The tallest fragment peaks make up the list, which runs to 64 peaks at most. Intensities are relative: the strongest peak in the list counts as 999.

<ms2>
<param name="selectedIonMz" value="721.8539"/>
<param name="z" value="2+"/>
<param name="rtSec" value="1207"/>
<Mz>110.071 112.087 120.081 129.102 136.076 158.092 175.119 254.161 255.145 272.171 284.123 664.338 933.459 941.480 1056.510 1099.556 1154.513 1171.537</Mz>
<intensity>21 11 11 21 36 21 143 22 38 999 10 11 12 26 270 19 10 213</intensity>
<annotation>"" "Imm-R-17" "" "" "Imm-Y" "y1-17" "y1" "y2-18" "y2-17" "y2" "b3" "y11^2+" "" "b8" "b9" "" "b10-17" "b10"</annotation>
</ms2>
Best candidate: DPALQYRPDDPR
Probability correct: 0.99
Mods: none
Elemental formula: C62H95N19O21
Calculated monoisotopic mass: 1441.6950 Da
Precursor mass error: -1.2 ppm
Backbone bonds with an ion: 6 of 11
Measured neutral mass: 1441.693 Da
Stretches of unproven order: P2-A3, L4-P8

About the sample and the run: Protein cleavage by trypsin. Instrument for these spectra: Q Exactive.